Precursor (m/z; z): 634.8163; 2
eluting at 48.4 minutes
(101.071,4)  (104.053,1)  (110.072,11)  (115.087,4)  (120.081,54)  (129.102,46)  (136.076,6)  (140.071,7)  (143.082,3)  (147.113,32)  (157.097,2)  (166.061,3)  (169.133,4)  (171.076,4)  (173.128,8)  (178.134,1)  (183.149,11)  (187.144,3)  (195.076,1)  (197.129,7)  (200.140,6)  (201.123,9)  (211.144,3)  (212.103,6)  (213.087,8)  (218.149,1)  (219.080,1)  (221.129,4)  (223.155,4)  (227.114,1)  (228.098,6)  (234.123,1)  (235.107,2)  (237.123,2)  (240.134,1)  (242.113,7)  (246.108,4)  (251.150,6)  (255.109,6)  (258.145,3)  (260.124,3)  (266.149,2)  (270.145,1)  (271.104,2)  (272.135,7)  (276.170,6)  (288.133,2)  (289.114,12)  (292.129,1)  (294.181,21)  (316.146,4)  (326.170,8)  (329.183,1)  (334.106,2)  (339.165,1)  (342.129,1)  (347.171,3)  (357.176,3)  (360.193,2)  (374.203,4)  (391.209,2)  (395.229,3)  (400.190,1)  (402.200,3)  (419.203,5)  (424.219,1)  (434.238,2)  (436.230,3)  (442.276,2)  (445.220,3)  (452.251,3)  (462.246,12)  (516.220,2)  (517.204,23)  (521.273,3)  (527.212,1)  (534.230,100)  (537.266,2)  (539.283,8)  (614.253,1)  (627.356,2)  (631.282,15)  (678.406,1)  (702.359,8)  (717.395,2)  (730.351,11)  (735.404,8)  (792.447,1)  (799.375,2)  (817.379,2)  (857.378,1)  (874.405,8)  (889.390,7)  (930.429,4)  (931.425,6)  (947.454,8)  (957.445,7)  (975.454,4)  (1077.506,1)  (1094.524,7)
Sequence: RDFDPVSGTFK
Match confidence: secure
PTMs: none | Error: -1.3 ppm | Matched intensity: 67% | Backbone bonds with an ion: 9 of 10 | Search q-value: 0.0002 | Protein: D-2-hydroxyglutarate--pyruvate transhydrogenase DLD3 (DLD3, P39976) | Order taken from the database: R1-D2
Fragment annotation:
120.081,imm. F
129.102,y1-H2O
147.113,y1
169.133,internal-PV-CO
197.129,internal-PV
213.087,internal-DP
228.098,internal-SGT-H2O
246.108,internal-SGT
255.109,b2-NH3
270.145,y5²⁺
272.135,b2
276.170,y2-H2O
294.181,y2
316.146,b5²⁺
391.209,a3
395.229,y3
400.190,b7-H2O²⁺
419.203,b3
434.238,y4-H2O
452.251,y4
516.220,b4-H2O
517.204,b4-NH3
521.273,y5-H2O
534.230,b4
539.283,y5
614.253,b5-NH3
631.282,b5
702.359,a6
717.395,y7-H2O
730.351,b6
735.404,y7
799.375,b7-H2O
817.379,b7
857.378,b8-NH3
874.405,b8
947.454,a9
957.445,b9-H2O
975.454,b9
1094.524,y10-H2O

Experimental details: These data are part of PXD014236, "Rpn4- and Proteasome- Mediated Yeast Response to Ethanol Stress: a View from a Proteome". Sample source (organism): Saccharomyces cerevisiae. The sample: medium: YPD. enzyme=trypsin. Acquisition instrument: Q Exactive HF.